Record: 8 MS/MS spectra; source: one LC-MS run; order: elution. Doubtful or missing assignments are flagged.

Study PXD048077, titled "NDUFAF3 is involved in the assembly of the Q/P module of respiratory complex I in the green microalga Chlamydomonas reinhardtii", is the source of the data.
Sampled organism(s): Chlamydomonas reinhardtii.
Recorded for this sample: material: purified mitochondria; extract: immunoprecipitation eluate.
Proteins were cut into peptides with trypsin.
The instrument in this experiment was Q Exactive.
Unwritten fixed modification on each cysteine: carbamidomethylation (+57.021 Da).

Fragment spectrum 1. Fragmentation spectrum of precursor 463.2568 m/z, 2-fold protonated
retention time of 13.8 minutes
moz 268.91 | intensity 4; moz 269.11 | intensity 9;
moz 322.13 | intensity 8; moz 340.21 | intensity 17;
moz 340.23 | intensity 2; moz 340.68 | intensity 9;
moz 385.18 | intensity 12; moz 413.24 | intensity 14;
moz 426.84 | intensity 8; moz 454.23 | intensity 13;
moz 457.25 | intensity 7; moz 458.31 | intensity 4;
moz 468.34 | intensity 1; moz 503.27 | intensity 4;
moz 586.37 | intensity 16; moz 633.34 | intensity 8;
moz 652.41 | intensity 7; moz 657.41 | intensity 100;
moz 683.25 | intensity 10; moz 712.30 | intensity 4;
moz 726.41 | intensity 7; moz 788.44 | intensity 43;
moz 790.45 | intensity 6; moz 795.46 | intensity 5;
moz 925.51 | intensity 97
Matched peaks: 458.31 (y4), 586.37 (y5), 657.41 (y6), 788.44 (y7), 269.11 (b2), 340.68 (b6++), 322.13 (b3-H2O), 925.51 (parent)
Peptide matches: {"HMAQVLAR": "secure, 99%"}
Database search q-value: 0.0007

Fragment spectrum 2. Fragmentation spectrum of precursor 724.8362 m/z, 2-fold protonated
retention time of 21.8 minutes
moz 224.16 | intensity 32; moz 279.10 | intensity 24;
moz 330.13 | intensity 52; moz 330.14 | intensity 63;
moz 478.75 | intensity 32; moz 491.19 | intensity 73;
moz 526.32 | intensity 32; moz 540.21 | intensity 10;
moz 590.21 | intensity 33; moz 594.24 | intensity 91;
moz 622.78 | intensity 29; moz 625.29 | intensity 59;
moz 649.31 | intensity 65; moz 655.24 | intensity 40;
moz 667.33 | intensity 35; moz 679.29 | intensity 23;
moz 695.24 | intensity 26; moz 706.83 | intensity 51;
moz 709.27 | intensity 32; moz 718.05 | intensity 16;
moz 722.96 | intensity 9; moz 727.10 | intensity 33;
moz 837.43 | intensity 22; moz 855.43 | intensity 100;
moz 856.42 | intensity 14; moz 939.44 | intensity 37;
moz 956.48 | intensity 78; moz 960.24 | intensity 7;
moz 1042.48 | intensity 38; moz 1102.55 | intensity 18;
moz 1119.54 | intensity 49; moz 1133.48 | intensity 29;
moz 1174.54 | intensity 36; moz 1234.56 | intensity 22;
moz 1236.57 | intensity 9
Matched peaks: 855.43 (y7), 956.48 (y8), 478.75 (y8++), 1119.54 (y9), 1234.56 (y10), 667.33 (y11++), 330.13 (b3), 594.24 (b5), 837.43 (y7-H2O), 939.44 (y8-NH3)
Peptide matches: {"DVDYTEAEHTIR": "probable, 90%"}
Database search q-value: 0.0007

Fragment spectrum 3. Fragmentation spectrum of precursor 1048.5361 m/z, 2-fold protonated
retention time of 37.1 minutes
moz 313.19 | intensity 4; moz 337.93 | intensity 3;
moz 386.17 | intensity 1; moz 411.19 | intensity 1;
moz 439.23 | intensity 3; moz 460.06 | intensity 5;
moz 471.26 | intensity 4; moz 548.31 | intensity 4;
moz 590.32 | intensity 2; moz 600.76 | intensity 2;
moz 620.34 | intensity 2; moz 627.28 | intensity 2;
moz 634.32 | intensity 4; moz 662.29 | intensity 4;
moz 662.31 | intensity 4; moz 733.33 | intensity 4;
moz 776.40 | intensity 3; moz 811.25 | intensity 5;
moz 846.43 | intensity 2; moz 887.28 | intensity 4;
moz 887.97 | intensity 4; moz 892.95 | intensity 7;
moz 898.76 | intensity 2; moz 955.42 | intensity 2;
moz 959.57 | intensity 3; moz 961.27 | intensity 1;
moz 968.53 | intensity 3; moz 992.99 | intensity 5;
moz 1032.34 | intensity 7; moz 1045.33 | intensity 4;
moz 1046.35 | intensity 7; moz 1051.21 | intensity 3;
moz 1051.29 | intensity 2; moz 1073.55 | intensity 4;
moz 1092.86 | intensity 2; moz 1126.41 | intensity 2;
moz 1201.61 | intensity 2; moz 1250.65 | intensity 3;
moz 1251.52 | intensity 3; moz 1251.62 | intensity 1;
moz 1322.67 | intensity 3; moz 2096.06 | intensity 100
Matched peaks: 439.23 (y3), 1250.65 (y10), 313.19 (b3), 662.31 (b6), 846.43 (b8), 2096.06 (parent)
Peptide matches: {"LAQGEYIAPEKIENTYTR": "uncertain, 60%"}

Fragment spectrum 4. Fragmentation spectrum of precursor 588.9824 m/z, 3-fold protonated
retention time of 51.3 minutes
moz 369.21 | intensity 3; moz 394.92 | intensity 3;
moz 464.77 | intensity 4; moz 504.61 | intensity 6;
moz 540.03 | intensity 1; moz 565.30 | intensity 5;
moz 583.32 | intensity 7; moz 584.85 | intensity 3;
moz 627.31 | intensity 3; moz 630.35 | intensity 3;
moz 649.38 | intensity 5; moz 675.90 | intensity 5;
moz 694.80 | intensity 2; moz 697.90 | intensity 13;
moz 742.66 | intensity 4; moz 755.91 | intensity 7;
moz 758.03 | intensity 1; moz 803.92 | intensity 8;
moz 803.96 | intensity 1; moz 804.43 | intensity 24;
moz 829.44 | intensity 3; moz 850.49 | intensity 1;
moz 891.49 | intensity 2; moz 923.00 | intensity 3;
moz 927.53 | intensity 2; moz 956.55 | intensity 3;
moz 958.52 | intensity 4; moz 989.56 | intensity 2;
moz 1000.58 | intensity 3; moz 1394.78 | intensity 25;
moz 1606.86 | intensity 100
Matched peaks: 927.53 (y8), 584.85 (y11++), 1394.78 (y13), 697.90 (y13++), 1606.86 (y15), 803.92 (y15++), 565.30 (y16+++), 583.32 (parent-NH3+++)
Peptide matches: {"ASPDPEGLAPLLEGSRR": "probable, 90%"}
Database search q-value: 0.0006

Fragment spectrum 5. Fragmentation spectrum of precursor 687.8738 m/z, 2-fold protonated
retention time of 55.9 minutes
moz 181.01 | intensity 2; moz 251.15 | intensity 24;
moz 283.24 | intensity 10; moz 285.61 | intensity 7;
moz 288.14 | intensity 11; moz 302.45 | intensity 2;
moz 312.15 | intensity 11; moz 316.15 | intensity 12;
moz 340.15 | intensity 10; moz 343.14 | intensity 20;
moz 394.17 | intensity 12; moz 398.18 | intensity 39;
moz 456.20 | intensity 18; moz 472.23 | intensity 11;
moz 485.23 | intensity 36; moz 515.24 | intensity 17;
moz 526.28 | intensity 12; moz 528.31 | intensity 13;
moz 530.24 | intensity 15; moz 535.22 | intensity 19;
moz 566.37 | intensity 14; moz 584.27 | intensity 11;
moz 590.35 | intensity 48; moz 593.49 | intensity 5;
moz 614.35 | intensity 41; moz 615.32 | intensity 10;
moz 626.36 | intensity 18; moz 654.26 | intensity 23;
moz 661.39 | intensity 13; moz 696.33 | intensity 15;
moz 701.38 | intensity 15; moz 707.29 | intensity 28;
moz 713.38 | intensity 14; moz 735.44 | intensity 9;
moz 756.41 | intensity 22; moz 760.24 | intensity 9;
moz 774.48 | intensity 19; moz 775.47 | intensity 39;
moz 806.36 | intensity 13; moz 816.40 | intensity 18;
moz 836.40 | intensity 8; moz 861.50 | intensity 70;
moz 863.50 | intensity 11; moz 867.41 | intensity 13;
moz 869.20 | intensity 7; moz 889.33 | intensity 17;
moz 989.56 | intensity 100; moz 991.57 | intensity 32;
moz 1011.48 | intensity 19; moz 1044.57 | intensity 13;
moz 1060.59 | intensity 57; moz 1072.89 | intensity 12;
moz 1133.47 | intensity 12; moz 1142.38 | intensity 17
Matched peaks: 590.35 (y6), 661.39 (y7), 774.48 (y8), 861.50 (y9), 989.56 (y10), 1060.59 (y11), 615.32 (y12-NH3++)
Peptide matches: {"AGWAQSLATLSAAK": "probable, 90%"}
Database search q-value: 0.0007

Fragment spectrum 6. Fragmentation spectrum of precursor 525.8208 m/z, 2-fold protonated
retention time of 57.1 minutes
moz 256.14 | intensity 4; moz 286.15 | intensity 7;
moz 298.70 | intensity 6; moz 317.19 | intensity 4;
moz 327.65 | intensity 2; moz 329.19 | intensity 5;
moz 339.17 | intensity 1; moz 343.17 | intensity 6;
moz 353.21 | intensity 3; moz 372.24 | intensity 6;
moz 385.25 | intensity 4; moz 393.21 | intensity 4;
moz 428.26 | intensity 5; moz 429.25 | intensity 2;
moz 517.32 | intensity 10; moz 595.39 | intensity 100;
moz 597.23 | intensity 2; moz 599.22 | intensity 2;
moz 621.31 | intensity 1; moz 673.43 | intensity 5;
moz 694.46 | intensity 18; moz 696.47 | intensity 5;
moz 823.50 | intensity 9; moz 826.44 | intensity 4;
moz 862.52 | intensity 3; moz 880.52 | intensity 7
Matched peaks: 385.25 (y3), 595.39 (y5), 694.46 (y6), 823.50 (y7), 880.52 (y8), 862.52 (y8-H2O), 339.17 (b4-H2O)
Peptide matches: {"GLGEVPLPLR": "secure, 99%"}
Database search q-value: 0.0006

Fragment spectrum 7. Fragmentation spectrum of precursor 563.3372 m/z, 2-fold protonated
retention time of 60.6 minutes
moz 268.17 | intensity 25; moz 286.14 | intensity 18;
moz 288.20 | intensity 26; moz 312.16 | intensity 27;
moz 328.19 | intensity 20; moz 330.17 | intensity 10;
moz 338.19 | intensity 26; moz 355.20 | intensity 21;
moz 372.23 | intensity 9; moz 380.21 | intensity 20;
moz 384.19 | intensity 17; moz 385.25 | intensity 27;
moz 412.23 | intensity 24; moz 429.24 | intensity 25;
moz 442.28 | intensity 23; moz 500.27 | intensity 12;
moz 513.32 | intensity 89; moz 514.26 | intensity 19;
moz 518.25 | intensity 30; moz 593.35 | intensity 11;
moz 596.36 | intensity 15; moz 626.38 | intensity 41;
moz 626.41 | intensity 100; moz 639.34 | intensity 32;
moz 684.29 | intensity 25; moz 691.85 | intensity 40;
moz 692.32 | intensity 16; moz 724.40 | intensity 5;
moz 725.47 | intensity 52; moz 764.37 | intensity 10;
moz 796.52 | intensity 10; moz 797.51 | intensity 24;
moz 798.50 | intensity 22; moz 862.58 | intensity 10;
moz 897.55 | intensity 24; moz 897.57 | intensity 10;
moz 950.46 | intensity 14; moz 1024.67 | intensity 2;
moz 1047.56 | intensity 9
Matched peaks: 288.20 (y2), 442.28 (y4), 513.32 (y5), 626.41 (y6), 725.47 (y7), 796.52 (y8), 897.55 (y9), 330.17 (b3), 500.27 (b5), 312.16 (b3-H2O), 268.17 (internal PGL), 385.25 (internal LTAV)
Peptide matches: {"DLTAVLAPGLR": "secure, 99%"}
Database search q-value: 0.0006

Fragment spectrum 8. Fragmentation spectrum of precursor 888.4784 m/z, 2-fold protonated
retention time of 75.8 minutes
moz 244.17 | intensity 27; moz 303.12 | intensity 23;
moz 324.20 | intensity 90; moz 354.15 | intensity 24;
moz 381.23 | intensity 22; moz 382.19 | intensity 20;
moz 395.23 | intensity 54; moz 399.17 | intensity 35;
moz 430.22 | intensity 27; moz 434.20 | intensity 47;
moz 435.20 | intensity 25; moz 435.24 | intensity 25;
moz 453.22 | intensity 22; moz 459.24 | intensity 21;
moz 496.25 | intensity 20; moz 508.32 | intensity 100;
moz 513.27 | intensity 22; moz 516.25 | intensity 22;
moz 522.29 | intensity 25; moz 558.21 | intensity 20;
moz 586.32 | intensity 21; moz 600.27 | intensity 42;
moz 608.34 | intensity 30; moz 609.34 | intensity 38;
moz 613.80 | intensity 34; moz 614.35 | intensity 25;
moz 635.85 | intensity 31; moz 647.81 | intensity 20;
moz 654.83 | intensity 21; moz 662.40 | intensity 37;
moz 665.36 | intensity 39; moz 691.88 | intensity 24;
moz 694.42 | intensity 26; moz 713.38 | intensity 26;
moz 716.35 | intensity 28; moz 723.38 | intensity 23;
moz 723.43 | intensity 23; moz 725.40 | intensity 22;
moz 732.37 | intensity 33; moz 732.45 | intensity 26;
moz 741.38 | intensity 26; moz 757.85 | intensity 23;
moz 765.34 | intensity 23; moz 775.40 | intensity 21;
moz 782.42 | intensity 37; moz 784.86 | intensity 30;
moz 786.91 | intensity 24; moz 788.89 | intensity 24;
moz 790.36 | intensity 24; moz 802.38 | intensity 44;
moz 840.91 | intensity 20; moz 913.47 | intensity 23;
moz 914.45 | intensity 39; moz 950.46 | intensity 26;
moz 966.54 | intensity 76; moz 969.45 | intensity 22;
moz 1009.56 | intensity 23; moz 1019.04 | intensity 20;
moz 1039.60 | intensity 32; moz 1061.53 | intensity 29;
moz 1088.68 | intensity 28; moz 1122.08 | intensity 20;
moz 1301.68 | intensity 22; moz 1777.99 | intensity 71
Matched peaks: 244.17 (y2), 381.23 (y3), 496.25 (y4), 609.34 (y5), 966.54 (y8), 324.20 (b3), 395.23 (b4), 508.32 (b5), 303.12 (internal CAA)
Peptide matches: {"[-17.0265]-QVLALCAAPFLLDHPK": "probable, 90%"}
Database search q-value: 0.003